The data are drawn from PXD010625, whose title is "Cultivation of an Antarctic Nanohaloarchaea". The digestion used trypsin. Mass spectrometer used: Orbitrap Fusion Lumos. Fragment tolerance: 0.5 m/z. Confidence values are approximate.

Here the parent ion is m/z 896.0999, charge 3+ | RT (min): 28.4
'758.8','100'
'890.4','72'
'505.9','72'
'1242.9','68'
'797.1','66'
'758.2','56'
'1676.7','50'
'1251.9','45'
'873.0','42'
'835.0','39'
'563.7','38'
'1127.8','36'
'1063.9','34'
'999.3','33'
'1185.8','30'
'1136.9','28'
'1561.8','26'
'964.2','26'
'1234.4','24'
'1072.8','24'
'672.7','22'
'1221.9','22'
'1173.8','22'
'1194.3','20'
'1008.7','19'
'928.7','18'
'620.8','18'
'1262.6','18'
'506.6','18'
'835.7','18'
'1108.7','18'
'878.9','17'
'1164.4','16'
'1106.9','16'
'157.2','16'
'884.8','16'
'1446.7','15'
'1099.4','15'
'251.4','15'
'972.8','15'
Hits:
#1 ALDDGAEAAVVYRDDDVSHADRLGR [0.90]
Modified residues: none | Chemical formula: C111H176N36O42 | Monoisotopic mass: 2685.2743 Da | Share of listed intensity explained: 46% | Bonds covered: 10 of 24 | Precursor neutral mass: 2685.278 Da
Explained peaks:
'758.8','100' n/a
'890.4','72' p-H2O 3+
'505.9','72' y9 2+
'1242.9','68' n/a
'797.1','66' n/a
'758.2','56' y21 3+
'1676.7','50' b16
'1251.9','45' y23 2+
'873.0','42' n/a
'835.0','39' y23 3+
'563.7','38' y10 2+
'1127.8','36' n/a
'1063.9','34' n/a
'999.3','33' n/a
'1185.8','30' n/a
'1136.9','28' y21 2+
'1561.8','26' b15
'964.2','26' n/a
'1234.4','24' n/a
'1072.8','24' y19 2+
'672.7','22' y18 3+
'1221.9','22' n/a
'1173.8','22' n/a
'1194.3','20' y22 2+
'1008.7','19' n/a
'928.7','18' n/a
'620.8','18' y11 2+
'1262.6','18' n/a
'506.6','18' n/a
'835.7','18' n/a
'1108.7','18' n/a
'878.9','17' n/a
'1164.4','16' n/a
'1106.9','16' n/a
'157.2','16' a2 or y1-H2O
'884.8','16' n/a
'1446.7','15' b14
'1099.4','15' y20-H2O 2+ or y20-NH3 2+
'251.4','15' y4 2+
'972.8','15' y17 2+